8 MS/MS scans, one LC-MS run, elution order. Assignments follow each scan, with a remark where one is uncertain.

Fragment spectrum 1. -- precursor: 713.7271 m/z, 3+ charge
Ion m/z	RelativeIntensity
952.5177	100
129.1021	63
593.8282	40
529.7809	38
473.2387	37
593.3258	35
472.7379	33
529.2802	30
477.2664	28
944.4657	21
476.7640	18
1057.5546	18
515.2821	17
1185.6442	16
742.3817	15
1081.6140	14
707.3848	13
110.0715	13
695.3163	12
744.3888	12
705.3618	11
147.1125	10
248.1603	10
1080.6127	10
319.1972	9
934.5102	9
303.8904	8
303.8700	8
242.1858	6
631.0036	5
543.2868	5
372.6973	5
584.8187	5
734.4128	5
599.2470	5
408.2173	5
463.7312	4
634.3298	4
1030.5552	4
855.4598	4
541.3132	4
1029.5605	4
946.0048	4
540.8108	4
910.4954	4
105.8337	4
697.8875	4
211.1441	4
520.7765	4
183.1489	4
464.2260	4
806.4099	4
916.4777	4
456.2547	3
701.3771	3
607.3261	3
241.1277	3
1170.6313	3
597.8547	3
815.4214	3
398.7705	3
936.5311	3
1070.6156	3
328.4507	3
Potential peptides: unidentified

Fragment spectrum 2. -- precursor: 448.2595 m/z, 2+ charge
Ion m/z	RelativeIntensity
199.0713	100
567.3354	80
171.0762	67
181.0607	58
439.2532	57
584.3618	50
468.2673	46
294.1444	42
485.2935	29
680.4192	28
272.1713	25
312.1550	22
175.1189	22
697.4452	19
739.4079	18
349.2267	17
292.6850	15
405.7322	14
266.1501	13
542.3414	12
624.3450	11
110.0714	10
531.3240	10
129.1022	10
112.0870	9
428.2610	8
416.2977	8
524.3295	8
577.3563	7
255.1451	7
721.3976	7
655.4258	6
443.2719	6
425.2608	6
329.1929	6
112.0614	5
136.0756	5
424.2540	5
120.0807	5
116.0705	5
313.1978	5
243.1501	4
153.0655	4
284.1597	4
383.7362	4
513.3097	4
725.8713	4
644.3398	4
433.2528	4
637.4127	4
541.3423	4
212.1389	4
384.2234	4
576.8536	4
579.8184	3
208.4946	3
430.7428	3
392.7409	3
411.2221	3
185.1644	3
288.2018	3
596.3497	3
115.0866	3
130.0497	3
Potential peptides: not identified

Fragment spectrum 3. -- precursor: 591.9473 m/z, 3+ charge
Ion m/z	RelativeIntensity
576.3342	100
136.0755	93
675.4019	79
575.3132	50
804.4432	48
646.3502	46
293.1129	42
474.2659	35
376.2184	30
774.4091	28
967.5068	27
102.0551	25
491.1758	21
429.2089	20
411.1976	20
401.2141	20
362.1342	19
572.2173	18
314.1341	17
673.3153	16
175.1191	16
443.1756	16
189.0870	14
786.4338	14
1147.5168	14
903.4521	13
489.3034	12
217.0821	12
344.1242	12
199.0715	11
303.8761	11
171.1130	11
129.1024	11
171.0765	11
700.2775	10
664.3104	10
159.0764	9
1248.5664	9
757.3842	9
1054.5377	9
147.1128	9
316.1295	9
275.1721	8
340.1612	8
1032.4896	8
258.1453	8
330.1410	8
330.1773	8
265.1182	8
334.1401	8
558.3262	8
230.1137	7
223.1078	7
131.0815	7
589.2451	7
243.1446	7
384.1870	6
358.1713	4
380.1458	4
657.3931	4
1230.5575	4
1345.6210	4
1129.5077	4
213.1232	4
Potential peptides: no peptide assigned

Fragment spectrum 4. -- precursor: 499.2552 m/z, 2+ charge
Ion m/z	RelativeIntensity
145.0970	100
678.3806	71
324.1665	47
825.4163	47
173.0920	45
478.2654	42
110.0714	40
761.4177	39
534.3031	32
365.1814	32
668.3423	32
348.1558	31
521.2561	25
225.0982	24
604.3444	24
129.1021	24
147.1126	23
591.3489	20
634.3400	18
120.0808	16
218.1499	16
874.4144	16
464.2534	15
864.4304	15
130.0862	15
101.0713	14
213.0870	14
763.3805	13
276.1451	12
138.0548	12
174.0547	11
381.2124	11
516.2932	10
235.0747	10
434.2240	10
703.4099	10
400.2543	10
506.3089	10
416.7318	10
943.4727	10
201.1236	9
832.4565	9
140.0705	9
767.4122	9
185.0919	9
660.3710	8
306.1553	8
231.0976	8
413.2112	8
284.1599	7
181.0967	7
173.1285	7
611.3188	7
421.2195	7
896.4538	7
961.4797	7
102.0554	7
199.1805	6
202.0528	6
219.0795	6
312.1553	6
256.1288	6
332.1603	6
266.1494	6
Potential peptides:
  ETVGFGM(+15.99)LK (confidence 90%)
Calculated monoisotopic mass: 996.4950 Da
Share of listed intensity explained: 19%
Bond coverage: 5 of 8
Source protein: Ragulator complex protein LAMTOR2 (LAMTOR2, Q9Y2Q5)
Residues: 97-105
Interpreted peaks: {"y1": 147.1126, "y4": 464.2534, "y5": 611.3188, "y6": 668.3423, "y7": 767.4122, "b2": 231.0976, "y1-H2O": 129.1021, "y1-NH3": 130.0862, "y4-CH4SO": 400.2543, "y6-CH4SO": 604.3444, "y7-CH4SO": 703.4099, "b2-H2O": 213.0870, "b3-H2O": 312.1553, "a1": 102.0554, "imm. F": 120.0808}
Likely co-fragmented peptide: HSVPLPTELSSEAK (3+), giving y2 218.1499, b2 225.0982, b3 324.1665, b4 421.2195, y4 434.2240, y5 521.2561, b5 534.3031, y6 634.3400, y7 763.3805, y8 864.4304, y9 961.4797

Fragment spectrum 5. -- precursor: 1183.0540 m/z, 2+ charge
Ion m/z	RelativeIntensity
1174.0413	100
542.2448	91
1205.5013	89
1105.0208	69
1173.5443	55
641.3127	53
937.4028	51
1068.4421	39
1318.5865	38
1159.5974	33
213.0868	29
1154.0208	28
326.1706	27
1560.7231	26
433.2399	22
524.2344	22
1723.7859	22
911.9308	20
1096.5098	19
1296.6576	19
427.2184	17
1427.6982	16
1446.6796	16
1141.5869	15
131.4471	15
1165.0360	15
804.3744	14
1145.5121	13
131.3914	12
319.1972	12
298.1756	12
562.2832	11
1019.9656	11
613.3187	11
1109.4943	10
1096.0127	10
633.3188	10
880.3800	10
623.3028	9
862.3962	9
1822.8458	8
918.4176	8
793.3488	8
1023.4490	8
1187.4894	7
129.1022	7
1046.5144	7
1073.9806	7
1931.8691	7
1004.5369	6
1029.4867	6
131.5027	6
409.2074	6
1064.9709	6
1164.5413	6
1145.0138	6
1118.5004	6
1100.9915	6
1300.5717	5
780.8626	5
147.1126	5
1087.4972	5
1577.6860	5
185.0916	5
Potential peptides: not identified

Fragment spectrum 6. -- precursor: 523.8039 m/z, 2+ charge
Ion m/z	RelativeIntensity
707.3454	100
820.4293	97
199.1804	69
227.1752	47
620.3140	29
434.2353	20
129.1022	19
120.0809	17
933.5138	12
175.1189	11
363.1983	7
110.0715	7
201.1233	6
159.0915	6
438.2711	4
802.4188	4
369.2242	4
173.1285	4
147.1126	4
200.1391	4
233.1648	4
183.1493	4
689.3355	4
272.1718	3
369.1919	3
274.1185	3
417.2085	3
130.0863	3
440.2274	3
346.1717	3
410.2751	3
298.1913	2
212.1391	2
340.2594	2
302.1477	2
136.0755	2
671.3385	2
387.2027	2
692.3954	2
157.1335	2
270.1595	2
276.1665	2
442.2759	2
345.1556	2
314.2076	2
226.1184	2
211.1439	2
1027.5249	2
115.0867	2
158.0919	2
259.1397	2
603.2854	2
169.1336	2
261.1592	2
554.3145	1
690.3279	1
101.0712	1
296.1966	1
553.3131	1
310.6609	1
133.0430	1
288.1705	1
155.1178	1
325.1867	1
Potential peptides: unknown

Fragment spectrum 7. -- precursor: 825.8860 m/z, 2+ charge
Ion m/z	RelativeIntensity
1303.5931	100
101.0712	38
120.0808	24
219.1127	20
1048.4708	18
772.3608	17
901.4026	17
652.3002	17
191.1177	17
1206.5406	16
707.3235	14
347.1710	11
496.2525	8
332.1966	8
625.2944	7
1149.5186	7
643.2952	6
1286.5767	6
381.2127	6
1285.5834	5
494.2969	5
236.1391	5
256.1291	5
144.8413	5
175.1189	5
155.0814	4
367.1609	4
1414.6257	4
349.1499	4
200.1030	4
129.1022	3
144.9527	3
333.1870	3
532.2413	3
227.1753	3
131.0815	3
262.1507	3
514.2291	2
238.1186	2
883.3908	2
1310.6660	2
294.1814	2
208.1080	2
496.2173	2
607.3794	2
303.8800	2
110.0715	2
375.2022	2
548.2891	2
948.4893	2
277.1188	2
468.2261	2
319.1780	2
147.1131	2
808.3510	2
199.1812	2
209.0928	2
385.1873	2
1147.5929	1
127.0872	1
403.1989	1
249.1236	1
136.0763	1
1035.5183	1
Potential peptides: no confident match

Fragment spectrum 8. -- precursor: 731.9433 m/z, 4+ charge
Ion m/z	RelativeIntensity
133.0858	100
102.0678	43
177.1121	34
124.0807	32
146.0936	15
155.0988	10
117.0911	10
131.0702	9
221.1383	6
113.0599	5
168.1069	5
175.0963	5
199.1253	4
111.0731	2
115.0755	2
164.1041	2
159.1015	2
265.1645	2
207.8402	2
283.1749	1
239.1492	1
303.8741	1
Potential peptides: unknown

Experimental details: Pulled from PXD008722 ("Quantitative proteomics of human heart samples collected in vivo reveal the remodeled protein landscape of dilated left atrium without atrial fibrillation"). Taxon: Homo sapiens. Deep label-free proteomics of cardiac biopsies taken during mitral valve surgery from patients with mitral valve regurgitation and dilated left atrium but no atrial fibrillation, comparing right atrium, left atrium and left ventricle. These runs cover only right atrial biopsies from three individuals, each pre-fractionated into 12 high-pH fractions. Conditions of this sample: material: right atrium biopsy; clinical group: mitral valve regurgitation; fraction: 6. Enzyme: trypsin. Which instrument and fragmentation? Q Exactive and HCD.